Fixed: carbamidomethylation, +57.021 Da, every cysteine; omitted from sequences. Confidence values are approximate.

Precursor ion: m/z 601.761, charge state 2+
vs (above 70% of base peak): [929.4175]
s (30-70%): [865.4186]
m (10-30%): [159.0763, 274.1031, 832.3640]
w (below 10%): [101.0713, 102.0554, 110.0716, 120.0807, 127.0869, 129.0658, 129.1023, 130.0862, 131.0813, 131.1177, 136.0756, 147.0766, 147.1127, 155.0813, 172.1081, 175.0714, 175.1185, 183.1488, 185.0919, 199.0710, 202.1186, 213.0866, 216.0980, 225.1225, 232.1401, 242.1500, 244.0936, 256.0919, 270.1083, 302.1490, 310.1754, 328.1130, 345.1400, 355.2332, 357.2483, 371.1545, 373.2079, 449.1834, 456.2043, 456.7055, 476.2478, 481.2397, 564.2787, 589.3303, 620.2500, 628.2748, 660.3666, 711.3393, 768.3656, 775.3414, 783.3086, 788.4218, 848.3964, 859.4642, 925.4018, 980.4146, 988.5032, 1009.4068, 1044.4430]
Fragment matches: 147.1127 is y1+ +K; 310.1754 is y2+ +Y; 481.2397 is y4+ +GN; 628.2748 is y5+ +M[+15.9949]; 775.3414 is y6+ +F; 832.3640 is y7+ +G; 929.4175 is y8+ +P; 1044.4430 is y9+ +D; 159.0763 is b2+ +TG; 274.1031 is b3+ +D; 371.1545 is b4+ +P; 129.1023 is y1-H2O+; 130.0862 is y1-NH3+; 564.2787 is y5-CH4SO+; 768.3656 is y7-CH4SO+; 865.4186 is y8-CH4SO+; 256.0919 is b3-H2O+; 131.0813 is a2+; 127.0869 is PG-CO internal; 155.0813 is PG internal; 185.0919 is DP-CO internal; 213.0866 is DP internal; 270.1083 is GDP internal; 302.1490 is PGF internal; 449.1834 is PGFM[+15.9949] internal; 620.2500 is PGFM[+15.9949]GN internal; 120.0807 is imm(F); 136.0756 is imm(Y)
Putative peptide: TGDPGFM[+15.9949]GNYK (prob. 99%)
Mods: oxidation on M7; Chemical formula: C52H75N13O18S; Monoisotopic mass: 1201.5074 Da; Intensity explained: 74%; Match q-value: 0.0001; Protein: Beta-crystallin B1 (crybb1, Q6DGZ8); Organism: Danio rerio; Neutral mass: 1201.507 Da; Order not shown by the fragments: T1-G2, G8-N9

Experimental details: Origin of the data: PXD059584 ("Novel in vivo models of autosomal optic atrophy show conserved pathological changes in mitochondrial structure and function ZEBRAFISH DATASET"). Sample species: Danio rerio. The sample: material: larval heads. Peptides were generated by digestion with trypsin. The instrument was Q Exactive. Fragment m/z values are singly charged equivalents where a charge could be assigned, and as recorded otherwise.